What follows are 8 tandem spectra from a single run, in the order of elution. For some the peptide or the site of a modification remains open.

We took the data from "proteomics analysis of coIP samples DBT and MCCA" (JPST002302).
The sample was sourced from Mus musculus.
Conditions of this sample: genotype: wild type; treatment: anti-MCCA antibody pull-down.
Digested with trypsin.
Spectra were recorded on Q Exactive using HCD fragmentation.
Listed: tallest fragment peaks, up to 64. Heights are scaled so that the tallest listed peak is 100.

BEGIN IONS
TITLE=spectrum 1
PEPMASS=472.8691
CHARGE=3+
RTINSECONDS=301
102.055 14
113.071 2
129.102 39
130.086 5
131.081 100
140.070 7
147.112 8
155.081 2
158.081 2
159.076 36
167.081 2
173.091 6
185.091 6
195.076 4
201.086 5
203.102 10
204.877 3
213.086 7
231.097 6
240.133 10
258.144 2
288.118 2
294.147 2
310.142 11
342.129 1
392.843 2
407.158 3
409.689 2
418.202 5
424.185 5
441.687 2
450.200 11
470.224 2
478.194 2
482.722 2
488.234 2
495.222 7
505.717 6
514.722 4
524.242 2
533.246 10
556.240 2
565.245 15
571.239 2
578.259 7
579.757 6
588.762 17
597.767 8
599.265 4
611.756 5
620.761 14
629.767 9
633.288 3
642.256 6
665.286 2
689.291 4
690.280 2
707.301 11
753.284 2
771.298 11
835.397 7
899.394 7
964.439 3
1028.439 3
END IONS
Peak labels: [(147.112, "y1+ +K"), (310.142, "y2+ +M(diox)"), (424.185, "y3+ +N"), (495.222, "y4+ +A"), (642.256, "y5+ +M(ox)"), (771.298, "y6+ +E"), (899.394, "y7+ +K"), (450.200, "y7++"), (1028.439, "y8+ +E"), (514.722, "y8++"), (565.245, "y9++ +T"), (629.767, "y10++ +E"), (665.286, "y11++ +A"), (159.076, "b2+ +SA"), (288.118, "b3+ +E"), (129.102, "y1-H2O+"), (130.086, "y1-NH3+"), (407.158, "y3-NH3+"), (478.194, "y4-NH3+"), (578.259, "y5-CH4SO+"), (707.301, "y6-CH4SO+"), (753.284, "y6-H2O+"), (835.397, "y7-CH4SO+"), (418.202, "y7-CH4SO++"), (441.687, "y7-NH3++"), (964.439, "y8-CH4SO+"), (482.722, "y8-CH4SO++"), (505.717, "y8-H2O++"), (533.246, "y9-CH4SO++"), (556.240, "y9-H2O++"), (597.767, "y10-CH4SO++"), (620.761, "y10-H2O++"), (633.288, "y11-CH4SO++"), (131.081, "a2+"), (173.091, "internal-AE-CO"), (201.086, "internal-AE"), (203.102, "internal-ET-CO"), (213.086, "internal-ET-H2O"), (231.097, "internal-ET"), (240.133, "internal-EK-H2O"), (258.144, "internal-EK"), (488.234, "internal-ETEK"), (102.055, "imm(E)")]
Best candidate: SAETEKEM(ox)ANM(diox)K
Match confidence: high, 90%
Share of listed intensity explained: 85%
Measured neutral mass: 1415.585 Da

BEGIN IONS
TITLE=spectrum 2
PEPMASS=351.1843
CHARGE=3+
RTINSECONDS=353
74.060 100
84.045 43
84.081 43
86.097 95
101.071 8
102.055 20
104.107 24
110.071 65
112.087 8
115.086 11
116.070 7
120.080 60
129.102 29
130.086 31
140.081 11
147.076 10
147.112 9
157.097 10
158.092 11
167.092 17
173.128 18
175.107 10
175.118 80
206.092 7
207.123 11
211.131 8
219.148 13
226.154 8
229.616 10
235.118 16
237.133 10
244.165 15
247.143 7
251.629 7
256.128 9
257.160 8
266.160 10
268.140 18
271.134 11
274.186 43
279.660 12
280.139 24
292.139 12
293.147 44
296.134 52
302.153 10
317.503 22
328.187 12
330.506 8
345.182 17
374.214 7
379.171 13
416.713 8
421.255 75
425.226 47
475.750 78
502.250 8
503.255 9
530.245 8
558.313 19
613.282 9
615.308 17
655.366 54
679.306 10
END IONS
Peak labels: [(175.118, "y1+ +R"), (274.186, "y2+ +V"), (421.255, "y3+ +F"), (211.131, "y3++"), (558.313, "y4+ +H"), (279.660, "y4++"), (655.366, "y5+ +P"), (328.187, "y5++"), (425.226, "y6++ +H(cam)"), (475.750, "y7++ +T"), (317.503, "y7+++"), (158.092, "y1-NH3+"), (257.160, "y2-NH3+"), (416.713, "y6-NH3++"), (379.171, "b3-H2O+"), (613.282, "b5-H2O+"), (74.060, "a1+"), (175.107, "a2+"), (345.182, "precursor-H2O+++"), (207.123, "internal-PH-CO"), (219.148, "internal-FV-CO"), (235.118, "internal-PH"), (247.143, "internal-FV"), (268.140, "internal-TH(cam)-CO"), (292.139, "internal-H(cam)P"), (296.134, "internal-TH(cam)"), (530.245, "internal-TH(cam)PH"), (110.071, "imm(H)"), (112.087, "imm(R-NH3)"), (120.080, "imm(F)")]
Best candidate: TTH(cam)PHFVR
Match confidence: high, 90%
Share of listed intensity explained: 60%
Measured neutral mass: 1050.531 Da

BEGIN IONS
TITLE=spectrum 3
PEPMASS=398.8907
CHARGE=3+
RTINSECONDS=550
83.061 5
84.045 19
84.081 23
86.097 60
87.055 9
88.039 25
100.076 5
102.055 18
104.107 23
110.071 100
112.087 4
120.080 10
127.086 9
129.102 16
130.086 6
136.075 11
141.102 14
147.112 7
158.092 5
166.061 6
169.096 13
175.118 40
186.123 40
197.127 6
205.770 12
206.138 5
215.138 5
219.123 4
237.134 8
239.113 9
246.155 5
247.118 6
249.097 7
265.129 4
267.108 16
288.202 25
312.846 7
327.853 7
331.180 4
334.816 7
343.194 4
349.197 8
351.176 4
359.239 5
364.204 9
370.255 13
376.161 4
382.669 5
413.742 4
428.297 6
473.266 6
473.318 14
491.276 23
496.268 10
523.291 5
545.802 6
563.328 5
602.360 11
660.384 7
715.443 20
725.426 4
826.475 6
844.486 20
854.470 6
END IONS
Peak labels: [(175.118, "y1+ +R"), (288.202, "y2+ +I"), (473.318, "y3+ +K(cam)"), (602.360, "y4+ +E"), (715.443, "y5+ +L"), (844.486, "y6+ +E"), (491.276, "y7++ +H"), (327.853, "y7+++"), (351.176, "b3+ +NVH"), (158.092, "y1-NH3+"), (826.475, "y6-H2O+"), (413.742, "y6-H2O++"), (87.055, "a1+"), (186.123, "a2+"), (237.134, "internal-VH"), (239.113, "internal-HE-CO"), (249.097, "internal-HE-H2O"), (267.108, "internal-HE"), (84.045, "imm(E-H2O)"), (86.097, "imm(L/I)"), (102.055, "imm(E)"), (110.071, "imm(H)"), (112.087, "imm(R-NH3)")]
Best candidate: NVHELEK(cam)IR
Match confidence: high, 90%
Share of listed intensity explained: 58%
From protein: Myosin-6 (Myh6, Q02566)
Measured neutral mass: 1193.650 Da

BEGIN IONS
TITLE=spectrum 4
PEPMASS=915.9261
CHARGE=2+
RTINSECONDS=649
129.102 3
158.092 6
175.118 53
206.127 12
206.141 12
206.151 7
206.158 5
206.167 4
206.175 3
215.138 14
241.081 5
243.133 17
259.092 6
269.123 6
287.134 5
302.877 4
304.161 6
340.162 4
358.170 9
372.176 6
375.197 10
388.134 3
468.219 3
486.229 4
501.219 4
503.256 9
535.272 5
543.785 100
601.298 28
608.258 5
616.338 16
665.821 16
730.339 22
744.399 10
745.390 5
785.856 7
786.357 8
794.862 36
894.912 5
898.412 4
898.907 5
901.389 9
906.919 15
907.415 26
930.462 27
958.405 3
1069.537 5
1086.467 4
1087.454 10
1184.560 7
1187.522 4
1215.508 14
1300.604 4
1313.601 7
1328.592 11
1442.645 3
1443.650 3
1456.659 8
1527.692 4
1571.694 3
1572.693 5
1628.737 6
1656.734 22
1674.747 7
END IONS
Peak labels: [(175.118, "y1+ +R"), (304.161, "y2+ +E"), (375.197, "y3+ +A"), (503.256, "y4+ +Q"), (616.338, "y5+ +L"), (744.399, "y6+ +Q"), (930.462, "y8+ +GQ(deam)"), (543.785, "y9++ +R"), (601.298, "y10++ +D"), (665.821, "y11++ +E"), (730.339, "y12++ +E"), (794.862, "y13++ +E"), (243.133, "b2+ +LE"), (372.176, "b3+ +E"), (501.219, "b4+ +E"), (901.389, "b7+ +EDR"), (958.405, "b8+ +G"), (1087.454, "b9+ +Q(deam)"), (1215.508, "b10+ +Q"), (608.258, "b10++"), (1328.592, "b11+ +L"), (1456.659, "b12+ +Q"), (1527.692, "b13+ +A"), (1656.734, "b14+ +E"), (158.092, "y1-NH3+"), (287.134, "y2-NH3+"), (358.170, "y3-NH3+"), (486.229, "y4-NH3+"), (1069.537, "y9-NH3+"), (535.272, "y9-NH3++"), (1184.560, "y10-NH3+"), (1313.601, "y11-NH3+"), (1442.645, "y12-NH3+"), (1571.694, "y13-NH3+"), (785.856, "y13-H2O++"), (215.138, "a2+"), (1187.522, "a10+"), (1300.604, "a11+"), (1628.737, "a14+"), (906.919, "precursor-H2O++"), (907.415, "precursor-NH3++"), (241.081, "internal-EE-H2O"), (259.092, "internal-EE"), (388.134, "internal-EEE"), (786.357, "y13-H2O++ iso1"), (1443.650, "y12-NH3+ iso1"), (1572.693, "y13-NH3+ iso1")]
Best candidate: LEEEEDRGQ(deam)QLQAER
Match confidence: low, 60%
Alternative assignments: LEEEEDRGQQ(deam)LQAER, very low, 35%
The fragments leave the site open.
From protein: Myosin-11 (Myh11, Q69ZX3)
Measured neutral mass: 1829.838 Da

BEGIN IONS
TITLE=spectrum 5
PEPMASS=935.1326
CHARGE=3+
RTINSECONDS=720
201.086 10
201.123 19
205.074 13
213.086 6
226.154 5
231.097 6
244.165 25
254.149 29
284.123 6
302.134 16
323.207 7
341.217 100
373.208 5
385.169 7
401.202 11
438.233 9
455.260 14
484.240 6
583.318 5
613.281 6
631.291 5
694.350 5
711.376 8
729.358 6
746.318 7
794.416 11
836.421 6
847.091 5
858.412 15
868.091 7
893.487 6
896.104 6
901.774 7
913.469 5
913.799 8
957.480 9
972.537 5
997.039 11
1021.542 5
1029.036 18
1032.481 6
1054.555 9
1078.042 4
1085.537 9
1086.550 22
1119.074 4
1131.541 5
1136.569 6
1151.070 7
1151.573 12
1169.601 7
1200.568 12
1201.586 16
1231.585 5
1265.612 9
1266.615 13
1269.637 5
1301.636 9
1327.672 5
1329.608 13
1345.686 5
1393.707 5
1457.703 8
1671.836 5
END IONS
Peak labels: [(244.165, "y2+ +PK"), (341.217, "y3+ +P"), (455.260, "y4+ +N"), (583.318, "y5+ +Q"), (711.376, "y6+ +Q"), (858.412, "y7+ +M(ox)"), (957.480, "y8+ +V"), (1085.537, "y9+ +Q"), (1200.568, "y10+ +D"), (1329.608, "y11+ +E"), (1457.703, "y12+ +K"), (729.358, "y12++"), (1671.836, "y14+ +TI"), (836.421, "y14++"), (1029.036, "y18++"), (1086.550, "y19++ +N(deam)"), (1151.070, "y20++ +E"), (1201.586, "y21++ +T"), (1301.636, "y23++ +AE"), (868.091, "y23+++"), (901.774, "y24+++ +T"), (201.123, "b2+ +VT"), (401.202, "b4+ +AE"), (631.291, "b6+ +TE"), (746.318, "b7+ +N(deam)"), (1032.481, "b10+ +GKT"), (1131.541, "b11+ +V"), (1345.686, "b13+ +TI"), (1231.585, "b22++"), (226.154, "y2-H2O+"), (323.207, "y3-H2O+"), (438.233, "y4-NH3+"), (694.350, "y6-NH3+"), (794.416, "y7-CH4SO+"), (893.487, "y8-CH4SO+"), (1021.542, "y9-CH4SO+"), (1136.569, "y10-CH4SO+"), (1265.612, "y11-CH4SO+"), (1393.707, "y12-CH4SO+"), (997.039, "y18-CH4SO++"), (1054.555, "y19-CH4SO++"), (1078.042, "y19-NH3++"), (1119.074, "y20-CH4SO++"), (1169.601, "y21-CH4SO++"), (1269.637, "y23-CH4SO++"), (254.149, "b3-H2O+"), (484.240, "b5-H2O+"), (613.281, "b6-H2O+"), (1327.672, "b13-H2O+"), (373.208, "a4+"), (913.469, "precursor-CH4SO+++"), (201.086, "internal-AE"), (213.086, "internal-ET-H2O"), (231.097, "internal-ET"), (284.123, "internal-TAE-H2O"), (302.134, "internal-TAE"), (913.799, "precursor-CH4SO+++ iso1"), (1151.573, "y20++ iso1"), (1266.615, "y11-CH4SO+ iso1")]
Best candidate: VTAETEN(deam)GKTVTIKEDQVM(ox)QQNPPK via the M+1 peak
Match confidence: high, 90%
Share of listed intensity explained: 95%
From protein: Myosin-6 (Myh6, Q02566)
Measured neutral mass: 2802.376 Da (M+1 peak)

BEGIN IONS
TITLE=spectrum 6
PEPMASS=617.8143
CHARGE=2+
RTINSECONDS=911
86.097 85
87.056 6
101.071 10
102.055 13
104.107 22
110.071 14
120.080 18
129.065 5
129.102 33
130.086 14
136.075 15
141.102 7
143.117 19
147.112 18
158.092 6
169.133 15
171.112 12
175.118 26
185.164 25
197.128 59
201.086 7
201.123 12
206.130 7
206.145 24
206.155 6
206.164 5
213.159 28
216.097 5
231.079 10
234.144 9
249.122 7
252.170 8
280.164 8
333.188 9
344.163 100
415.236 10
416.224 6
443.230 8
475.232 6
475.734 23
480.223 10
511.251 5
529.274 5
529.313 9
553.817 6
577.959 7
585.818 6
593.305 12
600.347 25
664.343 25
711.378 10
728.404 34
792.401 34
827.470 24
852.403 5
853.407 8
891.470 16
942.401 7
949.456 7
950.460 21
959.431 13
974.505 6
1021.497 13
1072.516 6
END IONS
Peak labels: [(175.118, "y1+ +R"), (333.188, "y3+ +SA"), (480.223, "y4+ +M(ox)"), (593.305, "y5+ +I"), (664.343, "y6+ +A"), (792.401, "y7+ +Q"), (891.470, "y8+ +V"), (344.163, "b3+ +(ac)-LGM"), (443.230, "b4+ +V"), (158.092, "y1-NH3+"), (416.224, "y4-CH4SO+"), (600.347, "y6-CH4SO+"), (728.404, "y7-CH4SO+"), (827.470, "y8-CH4SO+"), (415.236, "a4+"), (585.818, "precursor-CH4SO++"), (86.097, "imm(L/I)"), (101.071, "imm(Q)")]
Best candidate: (ac)-LGMVQAIM(ox)SAR
Match confidence: low, 60%
Alternative assignments: another sequence or form, low, 40%
Measured neutral mass: 1233.614 Da

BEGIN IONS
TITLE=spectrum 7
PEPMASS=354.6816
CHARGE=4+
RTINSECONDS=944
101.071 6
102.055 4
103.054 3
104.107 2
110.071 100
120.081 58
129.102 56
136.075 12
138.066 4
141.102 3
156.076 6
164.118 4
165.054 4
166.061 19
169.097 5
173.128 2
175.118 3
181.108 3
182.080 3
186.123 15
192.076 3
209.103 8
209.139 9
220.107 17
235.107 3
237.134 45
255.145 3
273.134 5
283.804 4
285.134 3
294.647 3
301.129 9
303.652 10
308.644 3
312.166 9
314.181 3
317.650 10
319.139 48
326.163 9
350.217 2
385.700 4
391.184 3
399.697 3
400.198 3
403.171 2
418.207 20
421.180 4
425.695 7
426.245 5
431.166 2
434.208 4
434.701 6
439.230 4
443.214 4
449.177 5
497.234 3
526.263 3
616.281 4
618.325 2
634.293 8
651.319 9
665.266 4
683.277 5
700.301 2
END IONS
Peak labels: [(182.080, "y1+ +Y"), (319.139, "y2+ +H"), (418.207, "y3+ +V"), (618.325, "y5+ +SL"), (186.123, "b2+ +GK"), (314.181, "b3+ +Q"), (651.319, "b6+ +EAH"), (326.163, "b6++"), (399.697, "b7++ +F"), (443.214, "b8++ +S"), (301.129, "y2-H2O+"), (400.198, "y3-H2O+"), (169.097, "b2-NH3+"), (497.234, "b5-NH3+"), (634.293, "b6-NH3+"), (317.650, "b6-NH3++"), (391.184, "b7-NH3++"), (434.208, "b8-H2O++"), (434.701, "b8-NH3++"), (181.108, "internal-AH-CO"), (209.103, "internal-AH"), (209.139, "internal-VH-CO"), (235.107, "internal-FS"), (237.134, "internal-VH"), (285.134, "internal-HF"), (350.217, "internal-LVH"), (101.071, "imm(Q)"), (102.055, "imm(E)"), (110.071, "imm(H)"), (120.081, "imm(F)"), (136.075, "imm(Y)")]
Best candidate: GKQEAHFSLVHY
Match confidence: very high, 99%
Share of listed intensity explained: 66%
Measured neutral mass: 1414.697 Da

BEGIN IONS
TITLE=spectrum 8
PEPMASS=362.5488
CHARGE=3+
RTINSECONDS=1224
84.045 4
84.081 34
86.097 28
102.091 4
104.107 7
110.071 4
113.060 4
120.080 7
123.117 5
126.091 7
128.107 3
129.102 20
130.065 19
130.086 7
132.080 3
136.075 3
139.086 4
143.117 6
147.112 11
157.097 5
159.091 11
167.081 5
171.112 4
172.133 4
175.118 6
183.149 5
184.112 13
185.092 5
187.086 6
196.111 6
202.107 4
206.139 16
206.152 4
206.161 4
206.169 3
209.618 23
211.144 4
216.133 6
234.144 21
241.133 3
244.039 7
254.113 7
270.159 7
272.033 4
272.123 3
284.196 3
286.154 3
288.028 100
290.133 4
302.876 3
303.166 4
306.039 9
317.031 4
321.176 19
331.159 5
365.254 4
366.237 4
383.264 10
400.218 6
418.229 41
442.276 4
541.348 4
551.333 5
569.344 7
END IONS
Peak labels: [(147.112, "y1+ +K"), (234.144, "y2+ +S"), (321.176, "y3+ +S"), (418.229, "y4+ +P"), (209.618, "y4++"), (171.112, "b1+ +(ac)-K"), (284.196, "b2+ +L"), (383.264, "b3+ +V"), (569.344, "b4+ +W"), (129.102, "y1-H2O+"), (130.086, "y1-NH3+"), (216.133, "y2-H2O+"), (303.166, "y3-H2O+"), (400.218, "y4-H2O+"), (365.254, "b3-H2O+"), (366.237, "b3-NH3+"), (551.333, "b4-H2O+"), (143.117, "a1+"), (541.348, "a4+"), (254.113, "internal-PSS-H2O"), (272.123, "internal-PSS"), (84.081, "imm(K-NH3)"), (86.097, "imm(L/I)"), (159.091, "imm(W)")]
Best candidate: (ac)-KLVWVPSSK
Match confidence: high, 85%
Alternative assignments: another sequence or form, very low, 15%
Share of listed intensity explained: 48%
From protein: Myosin-9 (Myh9, Q8VDD5)
Measured neutral mass: 1084.625 Da